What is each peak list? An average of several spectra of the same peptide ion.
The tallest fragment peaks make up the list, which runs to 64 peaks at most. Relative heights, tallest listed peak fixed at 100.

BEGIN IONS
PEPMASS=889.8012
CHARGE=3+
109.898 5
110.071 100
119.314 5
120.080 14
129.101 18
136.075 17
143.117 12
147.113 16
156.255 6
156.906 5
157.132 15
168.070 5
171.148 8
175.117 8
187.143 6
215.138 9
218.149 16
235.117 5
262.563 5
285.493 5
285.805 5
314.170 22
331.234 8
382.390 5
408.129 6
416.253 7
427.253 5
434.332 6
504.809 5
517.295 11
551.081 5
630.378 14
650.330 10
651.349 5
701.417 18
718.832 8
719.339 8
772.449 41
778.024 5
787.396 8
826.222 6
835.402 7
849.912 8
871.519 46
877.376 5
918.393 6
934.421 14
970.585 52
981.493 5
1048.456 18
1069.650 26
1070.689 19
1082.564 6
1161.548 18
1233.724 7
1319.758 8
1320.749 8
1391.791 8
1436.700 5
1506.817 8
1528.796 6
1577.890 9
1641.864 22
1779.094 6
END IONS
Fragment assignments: y1 +K (147.113), y2 +A (218.149), y3 +L (331.234), y5 +GE (517.295), y6 +L (630.378), y7 +A (701.417), y8 +A (772.449), y9 +V (871.519), y10 +V (970.585), y11 +V (1069.650), y13 +SY (1319.758), b5 (650.330), b6 +H (787.396), y1-H2O (129.101), y9-H2O²⁺ (427.253), internal-ELA (314.170), H immonium (110.071), F immonium (120.080), Y immonium (136.075), y13 isotope (1320.749)
Likeliest peptide: ENLRHHFEVDASYVVVAALGELAK
Posterior probability: 99%
Modified residues: none | Molecular formula: C120H187N33O36 | Monoisotopic mass: 2666.3816 Da | Intensity explained: 57% | Residues whose order the peaks leave open: E1-H5, F7-A11, S12-Y13, G20-E21

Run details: The sample originates from Escherichia coli. MS2 fragmentation method: HCD.